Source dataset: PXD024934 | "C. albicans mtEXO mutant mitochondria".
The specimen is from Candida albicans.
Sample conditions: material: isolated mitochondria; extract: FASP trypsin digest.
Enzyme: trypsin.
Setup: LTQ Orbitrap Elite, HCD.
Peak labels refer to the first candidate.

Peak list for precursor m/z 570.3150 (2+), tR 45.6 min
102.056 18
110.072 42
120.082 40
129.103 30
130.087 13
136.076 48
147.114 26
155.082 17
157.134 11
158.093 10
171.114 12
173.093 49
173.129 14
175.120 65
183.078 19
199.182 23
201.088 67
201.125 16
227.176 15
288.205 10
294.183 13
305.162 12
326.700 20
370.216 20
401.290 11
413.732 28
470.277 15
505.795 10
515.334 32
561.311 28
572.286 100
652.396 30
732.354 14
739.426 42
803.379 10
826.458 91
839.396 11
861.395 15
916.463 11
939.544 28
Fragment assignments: 175.12 [y1 +R], 288.21 [y2 +L], 401.29 [y3 +L], 515.33 [y4 +N], 652.40 [y5 +H], 326.70 [y5++], 739.43 [y6 +S], 370.22 [y6++], 826.46 [y7 +S], 413.73 [y7++], 939.54 [y8 +L], 470.28 [y8++], 505.80 [y9++ +A], 201.09 [b2 +EA], 158.09 [y1-NH3], 183.08 [b2-H2O], 102.06 [a1], 173.09 [a2], 561.31 [precursor-H2O++], 173.13 [internal-LS-CO], 199.18 [internal-LL-CO], 201.13 [internal-LS], 227.18 [internal-LL], 110.07 [H immonium]
Peptide call: EALSSHNLLR, confident
Modifications: none | Molecular formula: C48H82N16O16 | Calculated monoisotopic mass: 1138.6095 Da | Precursor error: +5.2 ppm | Cleavages seen: 9 of 9 | Protein: Dolichyl-diphosphooligosaccharide--protein glycosyltransferase subunit WBP1 (WBP1, A0A1D8PF22) | Neutral mass: 1138.615 Da